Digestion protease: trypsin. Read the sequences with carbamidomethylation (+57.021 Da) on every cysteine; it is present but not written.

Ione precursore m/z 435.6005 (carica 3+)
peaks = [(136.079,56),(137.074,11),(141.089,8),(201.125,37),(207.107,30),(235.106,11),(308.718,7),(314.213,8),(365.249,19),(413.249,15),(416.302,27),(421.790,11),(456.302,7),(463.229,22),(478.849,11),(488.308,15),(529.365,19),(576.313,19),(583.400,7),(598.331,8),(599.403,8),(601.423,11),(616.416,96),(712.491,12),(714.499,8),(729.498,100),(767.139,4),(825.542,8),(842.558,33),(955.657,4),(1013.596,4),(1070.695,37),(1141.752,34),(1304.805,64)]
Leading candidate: YADIILSLLRK 99%
Formula: C61H105N15O16 | Calculated mass: 1303.7864 Da | Matched intensity: 86% | Backbone bonds with an ion: 8 of 10
Marked peaks: {"136.079": "a1", "201.125": "int. LS", "207.107": "a2", "235.106": "b2", "308.718": "y5^2", "314.213": "int. ILS", "365.249": "y6^2", "416.302": "y3", "421.790": "y7^2", "463.229": "b4", "529.365": "y4", "576.313": "b5", "599.403": "y5-NH3", "616.416": "y5", "712.491": "y6-NH3", "729.498": "y6", "825.542": "y7-NH3", "842.558": "y7", "955.657": "y8", "1070.695": "y9", "1141.752": "y10", "1304.805": "prec"}